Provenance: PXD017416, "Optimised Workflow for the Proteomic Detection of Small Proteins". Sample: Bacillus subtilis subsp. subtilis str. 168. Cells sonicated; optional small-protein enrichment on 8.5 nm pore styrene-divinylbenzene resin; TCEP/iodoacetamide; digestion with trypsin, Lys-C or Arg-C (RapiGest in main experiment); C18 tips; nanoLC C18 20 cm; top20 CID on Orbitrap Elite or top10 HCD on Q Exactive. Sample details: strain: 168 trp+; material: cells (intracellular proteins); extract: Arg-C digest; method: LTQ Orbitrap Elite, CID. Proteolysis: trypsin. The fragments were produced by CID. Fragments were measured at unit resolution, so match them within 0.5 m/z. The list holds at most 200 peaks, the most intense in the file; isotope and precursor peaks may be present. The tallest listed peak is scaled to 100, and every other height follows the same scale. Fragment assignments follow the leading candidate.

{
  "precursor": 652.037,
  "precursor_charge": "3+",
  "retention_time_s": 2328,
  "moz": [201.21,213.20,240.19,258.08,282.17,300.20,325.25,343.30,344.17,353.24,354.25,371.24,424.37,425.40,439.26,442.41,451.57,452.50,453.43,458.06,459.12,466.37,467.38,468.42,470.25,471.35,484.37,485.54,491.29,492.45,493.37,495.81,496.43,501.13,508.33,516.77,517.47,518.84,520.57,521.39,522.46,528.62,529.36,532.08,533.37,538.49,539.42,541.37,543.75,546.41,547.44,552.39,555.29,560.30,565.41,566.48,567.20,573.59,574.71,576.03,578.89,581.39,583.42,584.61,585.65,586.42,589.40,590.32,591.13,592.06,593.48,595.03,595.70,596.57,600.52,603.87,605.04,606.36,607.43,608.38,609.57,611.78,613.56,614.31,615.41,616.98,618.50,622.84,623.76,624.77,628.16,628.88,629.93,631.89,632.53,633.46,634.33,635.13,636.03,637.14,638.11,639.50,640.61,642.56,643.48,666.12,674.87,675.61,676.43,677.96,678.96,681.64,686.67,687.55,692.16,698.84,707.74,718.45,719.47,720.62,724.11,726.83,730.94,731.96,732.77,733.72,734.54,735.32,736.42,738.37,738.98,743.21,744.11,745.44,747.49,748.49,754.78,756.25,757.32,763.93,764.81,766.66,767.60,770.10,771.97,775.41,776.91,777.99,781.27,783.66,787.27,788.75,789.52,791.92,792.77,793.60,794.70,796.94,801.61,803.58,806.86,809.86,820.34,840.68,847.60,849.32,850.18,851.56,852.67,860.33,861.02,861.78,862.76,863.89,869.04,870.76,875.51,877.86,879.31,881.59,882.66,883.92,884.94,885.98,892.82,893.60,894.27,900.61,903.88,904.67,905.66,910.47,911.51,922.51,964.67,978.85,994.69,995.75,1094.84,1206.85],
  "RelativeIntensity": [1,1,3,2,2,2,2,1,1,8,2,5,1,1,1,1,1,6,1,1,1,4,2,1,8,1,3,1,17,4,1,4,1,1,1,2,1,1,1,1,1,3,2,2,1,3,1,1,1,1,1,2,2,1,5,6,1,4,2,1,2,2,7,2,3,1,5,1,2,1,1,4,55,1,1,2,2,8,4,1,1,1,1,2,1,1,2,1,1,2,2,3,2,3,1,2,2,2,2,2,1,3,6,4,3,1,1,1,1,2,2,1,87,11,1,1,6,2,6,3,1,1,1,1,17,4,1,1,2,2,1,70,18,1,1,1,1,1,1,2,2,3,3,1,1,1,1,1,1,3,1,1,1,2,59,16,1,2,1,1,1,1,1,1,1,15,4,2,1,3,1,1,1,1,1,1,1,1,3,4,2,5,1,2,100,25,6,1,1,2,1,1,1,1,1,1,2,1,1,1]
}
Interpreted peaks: 892.82 is y_17++, 686.67 is y_13++, 743.21 is y_14++, 792.77 is y_15++, 595.70 is y_17+++, 491.29 is y_5, 732.77 is b_14++, 849.32 is y_16++, 606.36 is y_6, 470.25 is b_5, 353.24 is b_4-H2O, 583.42 is b_6, 719.47 is y_7, 565.41 is b_6-H2O, 371.24 is b_4, 492.45 is y_5 iso1, 240.19 is b_3-H2O, 720.62 is y_7 iso1, 584.61 is b_6 iso1, 354.25 is b_4-H2O iso1, 471.35 is b_5 iso1
Top hit: AVSLVLPELKGKLN(+0.98)GGAMR (confidence 98%)
Modified residues: deamidation on N14
Elemental formula: C86H152N24O25S
Organism: Bacillus subtilis
Observed mass: 1953.089 Da
Order taken from the database: A1-V2, P7-K12, G15-R19